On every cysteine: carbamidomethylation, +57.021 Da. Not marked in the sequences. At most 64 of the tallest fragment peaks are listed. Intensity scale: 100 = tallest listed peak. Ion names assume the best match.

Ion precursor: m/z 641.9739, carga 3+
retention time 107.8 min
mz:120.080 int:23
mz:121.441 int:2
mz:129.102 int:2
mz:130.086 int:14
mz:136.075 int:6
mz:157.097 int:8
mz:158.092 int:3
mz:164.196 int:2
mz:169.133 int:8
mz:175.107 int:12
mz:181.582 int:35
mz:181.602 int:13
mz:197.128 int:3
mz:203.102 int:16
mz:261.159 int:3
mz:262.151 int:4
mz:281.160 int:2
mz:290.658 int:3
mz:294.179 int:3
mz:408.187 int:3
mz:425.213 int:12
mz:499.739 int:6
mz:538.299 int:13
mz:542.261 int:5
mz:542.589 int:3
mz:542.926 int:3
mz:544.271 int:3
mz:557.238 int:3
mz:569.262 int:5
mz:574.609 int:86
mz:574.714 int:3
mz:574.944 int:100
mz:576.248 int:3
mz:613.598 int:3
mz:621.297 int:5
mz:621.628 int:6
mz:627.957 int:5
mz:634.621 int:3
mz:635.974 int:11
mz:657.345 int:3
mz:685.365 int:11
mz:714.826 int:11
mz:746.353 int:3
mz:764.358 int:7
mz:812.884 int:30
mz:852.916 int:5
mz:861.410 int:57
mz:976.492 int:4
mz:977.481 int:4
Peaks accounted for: {"120.080": "immonium F", "136.075": "immonium Y", "158.092": "y1-NH3", "175.107": "a2", "203.102": "b2", "262.151": "y2", "294.179": "internal-PPV", "408.187": "y3-NH3", "425.213": "y3", "538.299": "y4", "542.261": "y14^3", "544.271": "internal-PPVLD[Cation:Na]", "574.609": "y15^3", "574.944": "y15^3 M+1", "635.974": "parent-H2O^3", "685.365": "y5", "714.826": "y12^2", "764.358": "y13^2", "812.884": "y14^2", "861.410": "y15^2", "976.492": "y8"}
Putative peptide: TTPPVLDSDGSFFLYSR with a sodium ion in place of a proton (+21.982 Da); the site is not settled
How sure: fairly confident, 90%
Source protein: Immunoglobulin heavy constant gamma 4 (IGHG4, P01861)
Species: Homo sapiens
Precursor neutral mass: 1922.900 Da

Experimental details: Origin (species): Homo sapiens. Conditions of this sample: material: sural nerve tissue, fresh frozen; extract: 8 M urea, Bioruptor sonication. The protease here was trypsin. Fragmentation was carried out by HCD, with Orbitrap Eclipse as the instrument.